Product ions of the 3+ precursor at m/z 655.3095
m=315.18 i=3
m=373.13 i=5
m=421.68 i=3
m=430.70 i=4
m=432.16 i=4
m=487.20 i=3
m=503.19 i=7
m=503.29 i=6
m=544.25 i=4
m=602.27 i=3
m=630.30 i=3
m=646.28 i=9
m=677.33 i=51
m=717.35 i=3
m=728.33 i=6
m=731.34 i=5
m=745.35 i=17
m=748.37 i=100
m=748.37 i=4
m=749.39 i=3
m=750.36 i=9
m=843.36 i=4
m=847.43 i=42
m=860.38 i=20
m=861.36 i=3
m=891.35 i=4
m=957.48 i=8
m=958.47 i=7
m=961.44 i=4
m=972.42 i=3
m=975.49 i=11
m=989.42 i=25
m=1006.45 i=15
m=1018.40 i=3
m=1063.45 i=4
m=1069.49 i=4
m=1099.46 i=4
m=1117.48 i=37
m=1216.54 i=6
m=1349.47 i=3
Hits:
1. WKSDEVDEQVAC(+71.04)QEVK - almost certain, 99%
Modifications: propionamide on C12 | Molecular formula: C83H130N22O31S | Calculated monoisotopic mass: 1962.8993 Da | Neutral mass: 1962.907 Da
Fragment annotation: 748.37: y6, 677.33: y5, 847.43: y7, 1117.48: b9, 989.42: b8, 860.38: b7, 745.35: b6, 975.49: y8, 646.28: b5, 957.48: y8-18, 503.19: int. AC(+71.04)QE, 958.47: y8-17, 503.29: y4, 1216.54: b10, 728.33: b6-17, 373.13: int. DEQ, 731.34: y6-17, 1099.46: b9-18, 430.70: b7(2+), 432.16: int. C(+71.04)QE, 315.18: b2, 421.68: b7-18(2+), 717.35: a6

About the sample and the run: Taxonomy: Homo sapiens. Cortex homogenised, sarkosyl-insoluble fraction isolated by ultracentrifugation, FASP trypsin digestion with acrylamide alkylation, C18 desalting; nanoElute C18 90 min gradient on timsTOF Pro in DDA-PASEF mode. Sample details: material: cerebral cortex; clinical group: Alzheimer disease; extract: sarkosyl-insoluble fraction. Digestion: trypsin. Acquisition was done on timsTOF Pro.